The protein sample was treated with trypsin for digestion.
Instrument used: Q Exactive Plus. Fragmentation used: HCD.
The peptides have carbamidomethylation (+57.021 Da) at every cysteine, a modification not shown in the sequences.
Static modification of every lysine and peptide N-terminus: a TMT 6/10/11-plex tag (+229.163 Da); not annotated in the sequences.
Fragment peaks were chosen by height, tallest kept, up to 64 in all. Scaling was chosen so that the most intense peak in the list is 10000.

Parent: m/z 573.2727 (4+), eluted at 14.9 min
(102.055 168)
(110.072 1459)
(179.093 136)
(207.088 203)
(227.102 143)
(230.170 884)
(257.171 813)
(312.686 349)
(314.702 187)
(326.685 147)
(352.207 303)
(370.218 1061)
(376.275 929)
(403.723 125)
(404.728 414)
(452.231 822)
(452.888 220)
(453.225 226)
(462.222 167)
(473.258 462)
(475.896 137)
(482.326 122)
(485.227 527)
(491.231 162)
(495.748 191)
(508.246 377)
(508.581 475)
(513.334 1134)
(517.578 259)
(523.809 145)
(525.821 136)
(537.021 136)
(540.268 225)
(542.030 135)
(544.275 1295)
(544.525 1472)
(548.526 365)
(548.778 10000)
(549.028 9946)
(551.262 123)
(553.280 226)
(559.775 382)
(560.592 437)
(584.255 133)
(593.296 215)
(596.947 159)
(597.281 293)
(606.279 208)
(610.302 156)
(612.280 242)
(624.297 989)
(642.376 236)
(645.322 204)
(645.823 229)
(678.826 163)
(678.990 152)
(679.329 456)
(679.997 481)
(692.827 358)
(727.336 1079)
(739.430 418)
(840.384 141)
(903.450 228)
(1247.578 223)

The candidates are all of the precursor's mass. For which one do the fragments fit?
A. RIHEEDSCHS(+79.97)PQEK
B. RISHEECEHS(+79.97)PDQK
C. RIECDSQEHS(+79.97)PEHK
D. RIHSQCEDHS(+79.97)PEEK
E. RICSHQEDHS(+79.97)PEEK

C, peptide RIECDSQEHS(+79.97)PEHK. The b and y ion matches total 2 for A, 1 for B, 15 for C, 1 for D and 1 for E.

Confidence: 99%
Ions assigned: precursor-H3PO4^4 (548.778) | precursor-H3PO4^4+i (549.028) | immonium H (110.072) | y2 (513.334) | b10-H3PO4^2 (727.336) | y4^2 (370.218) | b8^2 (624.297) | y1 (376.275) | whole tag (230.170) | b5^2 (452.231) | y2^2 (257.171) | y6-H3PO4^2 (473.258) | y4 (739.430) | y5-H3PO4^2 (404.728) | b7^2 (559.775) | b9^2 (692.827) | y3-H2O^2 (312.686) | y3 (642.376) | y9-H3PO4^2+i (645.823) | b5 (903.450) | b8 (1247.578) | y9-H3PO4^2 (645.322) | b6^2 (495.748) | b3^2 (314.702) | immonium E (102.055) | b9^3 (462.222) | internal PE (227.102) | b12-H3PO4^2 (840.384) | b7-NH3^2 (551.262) | b2-NH3 (482.326)